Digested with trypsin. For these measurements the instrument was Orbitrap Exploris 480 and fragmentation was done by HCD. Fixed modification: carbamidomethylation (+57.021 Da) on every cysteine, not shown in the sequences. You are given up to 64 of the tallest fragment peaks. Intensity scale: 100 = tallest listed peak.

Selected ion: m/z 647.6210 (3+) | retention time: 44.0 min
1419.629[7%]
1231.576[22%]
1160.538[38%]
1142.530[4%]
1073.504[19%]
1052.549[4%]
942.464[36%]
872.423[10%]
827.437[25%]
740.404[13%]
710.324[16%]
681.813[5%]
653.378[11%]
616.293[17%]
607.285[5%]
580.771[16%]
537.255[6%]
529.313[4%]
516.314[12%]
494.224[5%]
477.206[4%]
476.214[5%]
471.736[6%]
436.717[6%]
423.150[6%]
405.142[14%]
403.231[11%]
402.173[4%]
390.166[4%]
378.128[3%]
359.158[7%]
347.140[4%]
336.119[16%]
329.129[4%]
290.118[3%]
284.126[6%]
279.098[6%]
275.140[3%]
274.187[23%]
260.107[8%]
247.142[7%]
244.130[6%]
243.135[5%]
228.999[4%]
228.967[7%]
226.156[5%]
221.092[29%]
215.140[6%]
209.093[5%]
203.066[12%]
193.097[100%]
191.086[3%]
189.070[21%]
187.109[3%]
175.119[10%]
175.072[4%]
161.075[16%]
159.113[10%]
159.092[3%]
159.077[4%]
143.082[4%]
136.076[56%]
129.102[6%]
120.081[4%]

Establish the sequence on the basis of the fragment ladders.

The precursor is at m/z 647.6210, its charge is 3+, and its neutral mass is 1939.841 Da.

y ions: C-terminus first, starting mass water plus a proton (19.018):
y1 175.119: +156.101 = R
y2 274.187: +99.068 = V
y3 403.231: +129.044 = E
y4 516.314: +113.083 = L/I
y5 653.378: +137.064 = H
y6 740.404: +87.026 = S
y7 827.437: +87.033 = S
y8 942.464: +115.027 = D
y9 1073.504: +131.040 = M
y10 1160.538: +87.034 = S
y11 1231.576: +71.038 = A
y13 1419.629: +188.053 = maybe G + M; order not shown
End of the y ladder to MH+: 521.22 = a stretch that the mass alone does not identify

b-ion ladder, read starting at the N-terminus, from a single proton (1.007):
b2 221.092: +220.085 = maybe G + Y; order not shown
b3 336.119: +115.027 = D
b4 423.150: +87.031 = S

Across the two ladders, b 423.150 to the complement of y 1419.629: 99.08 = V

So far the sequence reads [220.085]DSV[188.053]ASMDSSHLEVR, with masses in place of the unread parts. Leu and Ile weigh the same, so both are written L.

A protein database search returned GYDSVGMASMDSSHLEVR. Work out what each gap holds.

GY accounts for the 220.085 gap (calc. 220.085).
GM accounts for the 188.053 gap (calc. 188.062).
The whole peptide comes to 1939.840 Da, against 1939.841 measured.

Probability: 99%
Ion assignments:
136.08: immonium Y
159.08: int(AS)
159.11: int(SV-CO)
161.08: int(GM-CO)
175.07: int(SS)
175.12: y1
187.11: int(SV)
189.07: int(GM)
193.10: a2
203.07: int(DS)
215.14: int(LE-CO)
221.09: b2
243.14: int(LE)
244.13: int(SVG)
260.11: int(GMA)
274.19: y2
279.10: int(YD)
290.12: int(MAS)
336.12: b3
347.14: int(GMAS)
359.16: int(DSVG)
403.23: y3
405.14: b4-H2O
423.15: b4
471.74: y8++
516.31: y4
537.26: y9++
580.77: y10++
607.29: y11-H2O++
616.29: y11++
653.38: y5
681.81: y12++
710.32: y13++
740.40: y6
827.44: y7
942.46: y8
1073.50: y9
1142.53: y10-H2O
1160.54: y10
1231.58: y11
1419.63: y13